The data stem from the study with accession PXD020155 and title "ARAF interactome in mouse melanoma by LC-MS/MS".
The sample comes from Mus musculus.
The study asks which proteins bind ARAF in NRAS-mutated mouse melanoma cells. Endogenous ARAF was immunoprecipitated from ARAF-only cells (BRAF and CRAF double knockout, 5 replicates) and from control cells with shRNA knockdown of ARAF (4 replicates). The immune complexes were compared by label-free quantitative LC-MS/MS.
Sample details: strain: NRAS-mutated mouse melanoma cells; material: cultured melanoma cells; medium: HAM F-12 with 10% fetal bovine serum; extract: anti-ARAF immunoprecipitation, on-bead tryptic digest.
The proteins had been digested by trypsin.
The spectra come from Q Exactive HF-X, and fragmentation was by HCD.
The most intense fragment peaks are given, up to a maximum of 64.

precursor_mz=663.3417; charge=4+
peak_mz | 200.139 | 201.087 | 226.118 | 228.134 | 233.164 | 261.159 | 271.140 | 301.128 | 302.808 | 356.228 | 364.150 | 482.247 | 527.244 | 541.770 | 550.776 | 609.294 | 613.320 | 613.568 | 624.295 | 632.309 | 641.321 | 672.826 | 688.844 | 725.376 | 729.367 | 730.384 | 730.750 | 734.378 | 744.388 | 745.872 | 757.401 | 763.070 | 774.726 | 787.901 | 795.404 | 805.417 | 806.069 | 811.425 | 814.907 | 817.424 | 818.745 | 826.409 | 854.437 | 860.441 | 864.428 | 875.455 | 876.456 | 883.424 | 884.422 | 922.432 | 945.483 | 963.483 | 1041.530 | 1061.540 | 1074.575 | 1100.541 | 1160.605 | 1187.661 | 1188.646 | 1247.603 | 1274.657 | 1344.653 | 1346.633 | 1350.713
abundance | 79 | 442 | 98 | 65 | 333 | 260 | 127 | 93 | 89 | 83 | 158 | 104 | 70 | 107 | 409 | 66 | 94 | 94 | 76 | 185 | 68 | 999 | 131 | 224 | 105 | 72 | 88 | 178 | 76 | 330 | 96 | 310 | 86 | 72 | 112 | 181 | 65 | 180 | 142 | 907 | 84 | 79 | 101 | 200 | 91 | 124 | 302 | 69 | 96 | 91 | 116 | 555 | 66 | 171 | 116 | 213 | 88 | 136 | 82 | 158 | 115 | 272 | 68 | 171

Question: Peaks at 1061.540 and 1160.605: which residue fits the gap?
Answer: With a residue mass of 99.068, valine (V) matches the gap of 99.065.

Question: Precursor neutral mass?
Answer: The m/z less the proton mass (1.00728), all multiplied by 4, is 2649.338 Da.

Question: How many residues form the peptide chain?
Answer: Length: 23 residues.

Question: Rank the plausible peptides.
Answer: AEYLLREWVNLYHSAAAGRDSTK [near certain]

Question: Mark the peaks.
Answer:
200.139	int NL-28
201.087	b2
228.134	int NL
271.140	int AAAG
301.128	int YH
364.150	b3
482.247	y10^2
541.770	y11-18^2
550.776	y11^2
613.320	y21^4
613.568	y21^4 isotope
632.309	y12^2
688.844	y13^2
725.376	y19^3
734.378	y7
745.872	y14^2
763.070	y20^3
795.404	y15^2
805.417	y8
817.424	y21^3
860.441	y22^3
875.455	b7
876.456	y9
945.483	y10-18
963.483	y10
1061.540	b8
1100.541	y11
1160.605	b9
1274.657	b10